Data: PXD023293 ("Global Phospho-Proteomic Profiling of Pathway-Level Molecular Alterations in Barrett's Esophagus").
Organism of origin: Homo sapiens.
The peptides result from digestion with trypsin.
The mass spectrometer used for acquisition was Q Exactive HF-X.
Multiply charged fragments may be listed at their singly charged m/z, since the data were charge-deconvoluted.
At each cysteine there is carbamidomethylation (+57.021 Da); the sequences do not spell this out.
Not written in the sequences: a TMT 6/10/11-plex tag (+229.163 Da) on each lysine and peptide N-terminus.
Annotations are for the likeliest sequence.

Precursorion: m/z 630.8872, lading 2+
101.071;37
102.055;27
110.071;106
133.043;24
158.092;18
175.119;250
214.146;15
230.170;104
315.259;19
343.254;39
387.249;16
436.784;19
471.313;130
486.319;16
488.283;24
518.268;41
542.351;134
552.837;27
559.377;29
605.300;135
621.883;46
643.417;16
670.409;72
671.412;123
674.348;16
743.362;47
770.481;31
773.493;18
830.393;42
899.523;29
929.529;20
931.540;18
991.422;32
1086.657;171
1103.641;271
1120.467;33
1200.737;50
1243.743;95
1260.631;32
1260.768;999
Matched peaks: y1 at 175.119 | y4 at 488.283 | y6 at 674.348 | b3 at 773.493 | b4^2+ at 436.784 | b5^2+ at 486.319 | b6 at 1086.657 | y1-17 at 158.092 | precursor-18^2+ at 621.883 | precursor at 1260.768 | E immonium at 102.055 | intact tag at 230.170
Sequence: KGEVVDR, very likely
Matched intensity: 51%; Stretches of unproven order: G2-E3